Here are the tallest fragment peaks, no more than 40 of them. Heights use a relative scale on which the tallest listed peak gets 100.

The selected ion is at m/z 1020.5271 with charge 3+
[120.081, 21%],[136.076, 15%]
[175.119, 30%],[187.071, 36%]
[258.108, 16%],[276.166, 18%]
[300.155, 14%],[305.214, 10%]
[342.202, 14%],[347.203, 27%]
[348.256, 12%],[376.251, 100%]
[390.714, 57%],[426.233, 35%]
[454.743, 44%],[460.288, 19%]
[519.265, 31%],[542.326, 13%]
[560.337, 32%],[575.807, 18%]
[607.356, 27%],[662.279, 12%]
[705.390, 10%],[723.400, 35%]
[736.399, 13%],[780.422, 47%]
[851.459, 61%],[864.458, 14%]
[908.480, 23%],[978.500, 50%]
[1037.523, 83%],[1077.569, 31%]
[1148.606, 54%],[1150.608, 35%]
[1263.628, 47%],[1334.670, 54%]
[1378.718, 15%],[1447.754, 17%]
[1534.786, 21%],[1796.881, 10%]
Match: [TMTpro]-APSYGAGELLDFSLADAVNQEFLATR, 99%
Modified residues: a TMTpro tag on the N-terminus
Precursor mass error: +0.7 ppm
Intensity explained: 84%
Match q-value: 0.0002
Organism: Mus musculus
Measured neutral mass: 3058.559 Da
Interpreted peaks: 175.119 y1 +R | 276.166 y2 +T | 347.203 y3 +A | 460.288 y4 +L | 607.356 y5 +F | 736.399 y6 +E | 864.458 y7 +Q | 978.500 y8 +N | 1077.569 y9 +V | 1148.606 y10 +A | 1263.628 y11 +D | 1334.670 y12 +A | 1447.754 y13 +L | 1534.786 y14 +S | 1796.881 y16 +DF | 376.251 b1 +[TMTpro]-A | 560.337 b3 +PS | 723.400 b4 +Y | 780.422 b5 +G | 851.459 b6 +A | 908.480 b7 +G | 1037.523 b8 +E | 1150.608 b9 +L | 1378.718 b11 +LD | 542.326 b3-18 | 705.390 b4-18 | 348.256 a1 | 187.071 internal-GE | 258.108 internal-QE | 300.155 internal-GEL | 342.202 internal-LLD | 120.081 imm F | 136.076 imm Y | 305.214 whole tag

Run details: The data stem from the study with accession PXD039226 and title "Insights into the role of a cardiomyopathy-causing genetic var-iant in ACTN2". The biological source of the sample is Mus musculus. The study asks how the cardiomyopathy-causing Actn2 p.Met228Thr missense variant affects the developing heart, using homozygous mouse embryos, which die before birth. Ventricles from wild-type and homozygous E15.5 embryos (6 per group) were compared by TMT-labelled quantitative proteomics, multiplexed in a single run. Digestion enzyme: trypsin. What were the spectra measured on? Q Exactive HF.